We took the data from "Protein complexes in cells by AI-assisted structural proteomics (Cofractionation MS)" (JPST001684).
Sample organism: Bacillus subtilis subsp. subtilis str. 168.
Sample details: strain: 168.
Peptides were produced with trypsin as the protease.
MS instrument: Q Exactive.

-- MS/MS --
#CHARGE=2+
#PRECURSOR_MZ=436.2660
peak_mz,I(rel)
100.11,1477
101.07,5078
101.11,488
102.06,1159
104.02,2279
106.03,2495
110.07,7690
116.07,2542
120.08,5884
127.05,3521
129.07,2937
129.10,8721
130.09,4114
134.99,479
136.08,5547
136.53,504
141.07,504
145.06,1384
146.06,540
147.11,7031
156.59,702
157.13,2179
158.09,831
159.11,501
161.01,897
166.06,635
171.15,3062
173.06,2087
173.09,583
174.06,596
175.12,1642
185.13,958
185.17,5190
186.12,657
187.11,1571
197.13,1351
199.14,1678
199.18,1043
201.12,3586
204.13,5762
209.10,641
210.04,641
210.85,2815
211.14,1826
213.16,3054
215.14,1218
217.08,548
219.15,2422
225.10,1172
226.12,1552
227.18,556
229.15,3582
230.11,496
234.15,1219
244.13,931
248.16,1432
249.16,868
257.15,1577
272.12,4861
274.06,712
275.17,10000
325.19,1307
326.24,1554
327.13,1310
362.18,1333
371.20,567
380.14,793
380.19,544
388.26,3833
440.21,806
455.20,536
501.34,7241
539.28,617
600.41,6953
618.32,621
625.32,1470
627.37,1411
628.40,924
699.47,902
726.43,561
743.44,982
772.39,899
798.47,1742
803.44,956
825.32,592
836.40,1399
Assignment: GDVVLIAGK
Confidence: almost certain
Elemental formula: C39H70N10O12 | Intensity explained: 38% | Taxon: Bacillus subtilis | Precursor neutral mass: 870.517 Da | Order taken from the database: G1-D2
What each peak is:
y1 +K 147.11
y2 +G 204.13
y3 +A 275.17
y4 +I 388.26
y5 +L 501.34
y6 +V 600.41
y7 +V 699.47
b2 +GD 173.06
b3 +V 272.12
b4 +V 371.20
y1-H2O 129.10
y1-NH3 130.09
y2-H2O 186.12
y2-NH3 187.11
a2 145.06
a3 244.13
int. VLI 326.24
imm(K) 101.11